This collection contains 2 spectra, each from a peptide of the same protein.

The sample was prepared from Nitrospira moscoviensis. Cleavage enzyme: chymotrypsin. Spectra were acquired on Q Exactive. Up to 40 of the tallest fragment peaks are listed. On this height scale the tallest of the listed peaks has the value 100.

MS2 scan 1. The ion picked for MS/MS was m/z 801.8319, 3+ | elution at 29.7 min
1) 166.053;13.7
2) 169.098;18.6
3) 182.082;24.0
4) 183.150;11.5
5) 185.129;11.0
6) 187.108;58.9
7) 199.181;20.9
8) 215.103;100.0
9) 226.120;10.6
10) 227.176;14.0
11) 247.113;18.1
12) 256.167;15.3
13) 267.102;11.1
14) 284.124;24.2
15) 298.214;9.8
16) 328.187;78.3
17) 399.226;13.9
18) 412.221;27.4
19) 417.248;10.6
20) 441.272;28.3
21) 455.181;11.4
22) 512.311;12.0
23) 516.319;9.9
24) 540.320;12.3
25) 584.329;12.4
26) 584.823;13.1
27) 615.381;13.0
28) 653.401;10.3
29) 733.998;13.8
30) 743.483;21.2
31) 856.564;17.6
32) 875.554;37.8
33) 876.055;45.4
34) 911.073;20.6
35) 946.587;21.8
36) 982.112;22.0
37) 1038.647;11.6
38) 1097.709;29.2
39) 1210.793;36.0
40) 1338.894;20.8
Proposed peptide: DVILAAAPADKKIQIIKVVREL
Est. probability: 0.99
Peak labels:
- AP internal, 169.098
- LA internal, 185.129
- a2, 187.108
- IL-CO internal, 199.181
- b2, 215.103
- IL internal, 227.176
- LAA internal, 256.167
- PAD internal, 284.124
- ILA internal, 298.214
- b3, 328.187
- PADK internal, 412.221
- y3, 417.248
- b4, 441.272
- b5, 512.311
- y4, 516.319
- y5, 615.381
- PADKKI internal, 653.401
- y12²⁺, 733.998
- y6, 743.483
- y7, 856.564
- y15²⁺, 875.554
- y15²⁺ iso1, 876.055
- y16²⁺, 911.073
- y17²⁺, 946.587
- y18²⁺, 982.112
- y19²⁺, 1038.647
- y9, 1097.709
- y10, 1210.793
- y11, 1338.894

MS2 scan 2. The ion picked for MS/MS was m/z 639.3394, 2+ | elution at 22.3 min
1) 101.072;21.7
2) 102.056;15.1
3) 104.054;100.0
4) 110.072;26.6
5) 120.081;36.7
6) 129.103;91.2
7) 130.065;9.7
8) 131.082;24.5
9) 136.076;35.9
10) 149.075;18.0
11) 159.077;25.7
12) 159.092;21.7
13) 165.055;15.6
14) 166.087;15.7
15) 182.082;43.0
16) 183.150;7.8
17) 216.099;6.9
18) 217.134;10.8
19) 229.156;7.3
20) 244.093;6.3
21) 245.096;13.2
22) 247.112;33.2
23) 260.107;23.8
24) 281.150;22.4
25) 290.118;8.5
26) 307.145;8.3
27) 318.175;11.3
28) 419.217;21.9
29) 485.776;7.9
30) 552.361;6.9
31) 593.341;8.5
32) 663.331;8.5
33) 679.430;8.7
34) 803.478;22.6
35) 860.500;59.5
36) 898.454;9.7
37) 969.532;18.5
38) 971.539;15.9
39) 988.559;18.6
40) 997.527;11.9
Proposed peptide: SAMQGPIRGVVY
Est. probability: 0.99
Peak labels:
- Imm-Q, 101.072
- Imm-M, 104.054
- a2, 131.082
- Imm-Y, 136.076
- b2, 159.077
- y1, 182.082
- MQ internal, 260.107
- y2, 281.150
- b3, 290.118
- y5, 593.341
- y7, 803.478
- y8, 860.500
- b9, 898.454
- a10, 969.532
- y9-NH3, 971.539
- y9, 988.559
- b10, 997.527

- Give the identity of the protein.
  Multifunctional fusion protein (rplJL, A0A0K2G9H7).

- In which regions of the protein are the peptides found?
  SAMQGPIRGVVY (142-153), DVILAAAPADKKIQIIKVVREL (246-267).

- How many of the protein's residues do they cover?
  34 of its 312 residues (11%).